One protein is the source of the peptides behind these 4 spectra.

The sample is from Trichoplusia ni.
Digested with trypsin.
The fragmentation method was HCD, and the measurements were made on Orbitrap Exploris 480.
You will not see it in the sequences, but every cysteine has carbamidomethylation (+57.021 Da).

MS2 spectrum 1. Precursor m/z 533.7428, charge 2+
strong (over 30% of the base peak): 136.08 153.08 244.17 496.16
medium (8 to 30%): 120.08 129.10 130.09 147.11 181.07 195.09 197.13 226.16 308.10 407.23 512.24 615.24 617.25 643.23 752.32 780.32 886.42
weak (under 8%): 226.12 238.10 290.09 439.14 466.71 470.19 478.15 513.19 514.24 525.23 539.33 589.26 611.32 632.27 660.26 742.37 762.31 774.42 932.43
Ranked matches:
* (carb)-HGSMGFYPK [90%]
Fragment assignments:
120.08 → imm F
129.10 → y1-H2O
130.09 → y1-NH3
136.08 → imm Y
147.11 → y1
153.08 → a1
181.07 → b1
226.16 → y2-H2O
238.10 → b2
244.17 → y2
407.23 → y3
513.19 → b5
525.23 → precursor-NH3 2+
611.32 → y5
632.27 → a6
660.26 → b6
742.37 → y6
886.42 → y8

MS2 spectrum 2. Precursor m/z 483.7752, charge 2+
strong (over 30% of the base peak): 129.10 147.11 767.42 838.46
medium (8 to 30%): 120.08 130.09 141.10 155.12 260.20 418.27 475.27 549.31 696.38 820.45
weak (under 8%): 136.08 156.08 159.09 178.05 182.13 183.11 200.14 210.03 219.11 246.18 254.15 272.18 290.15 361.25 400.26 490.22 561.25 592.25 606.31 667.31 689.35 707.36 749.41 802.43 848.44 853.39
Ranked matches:
* KAAFMGTLK [99%]
Fragment assignments:
120.08 → imm F
129.10 → y1-H2O
130.09 → y1-NH3
147.11 → y1
182.13 → b2-H2O
183.11 → b2-NH3
200.14 → b2
219.11 → int(AF)
254.15 → b3-NH3
260.20 → y2
290.15 → int(AAF)
361.25 → y3
400.26 → y4-H2O
418.27 → y4
475.27 → precursor-NH3 2+
549.31 → y5
606.31 → b6
689.35 → b7-H2O
696.38 → y6
707.36 → b7
749.41 → y7-H2O
767.42 → y7
802.43 → b8-H2O
820.45 → b8
838.46 → y8

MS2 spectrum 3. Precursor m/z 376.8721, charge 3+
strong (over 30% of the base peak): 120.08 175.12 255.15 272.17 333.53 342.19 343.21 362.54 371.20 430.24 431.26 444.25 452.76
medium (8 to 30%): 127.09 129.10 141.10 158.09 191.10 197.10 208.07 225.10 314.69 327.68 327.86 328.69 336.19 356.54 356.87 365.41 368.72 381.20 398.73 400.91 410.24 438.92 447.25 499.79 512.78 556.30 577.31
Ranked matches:
* SHRK(carb)FSAPR [90%]
Fragment assignments:
120.08 → imm F
158.09 → y1-NH3
175.12 → y1
191.10 → b3 2+
197.10 → a2
225.10 → b2
255.15 → y2-NH3
272.17 → y2
343.21 → y3
371.20 → precursor-NH3 3+
381.20 → b3
430.24 → y4
444.25 → y7-NH3 2+
452.76 → y7 2+
512.78 → y8-NH3 2+
577.31 → y5

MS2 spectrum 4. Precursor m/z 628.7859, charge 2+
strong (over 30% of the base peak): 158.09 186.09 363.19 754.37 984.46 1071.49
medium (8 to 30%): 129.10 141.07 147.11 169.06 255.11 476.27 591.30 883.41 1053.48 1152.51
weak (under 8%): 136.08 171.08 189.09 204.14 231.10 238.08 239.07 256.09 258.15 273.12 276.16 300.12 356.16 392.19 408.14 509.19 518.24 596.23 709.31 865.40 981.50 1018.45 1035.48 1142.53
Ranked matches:
* NASTEYDLSEK [99%]
Fragment assignments:
129.10 → y1-H2O
136.08 → imm Y
147.11 → y1
158.09 → a2
169.06 → b2-NH3
171.08 → int(ST-H2O)
186.09 → b2
189.09 → int(ST)
231.10 → int(TE)
255.11 → b3-H2O
256.09 → b3-NH3
258.15 → y2-H2O
273.12 → b3
276.16 → y2
356.16 → b4-H2O
363.19 → y3
392.19 → int(YDL)
408.14 → int(EYD)
476.27 → y4
509.19 → int(TEYD)
591.30 → y5
754.37 → y6
865.40 → y7-H2O
883.41 → y7
984.46 → y8
1053.48 → y9-H2O
1071.49 → y9
1142.53 → y10

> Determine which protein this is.
60S ribosomal protein L3 (LOC113506956, A0A7E5WYP5).

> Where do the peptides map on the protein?
SHRKFSAPR (2-10), HGSMGFYPK (11-19), NASTEYDLSEK (302-312), KAAFMGTLK (385-393).

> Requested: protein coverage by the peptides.
Sequence coverage is 9% (38 of 414 residues).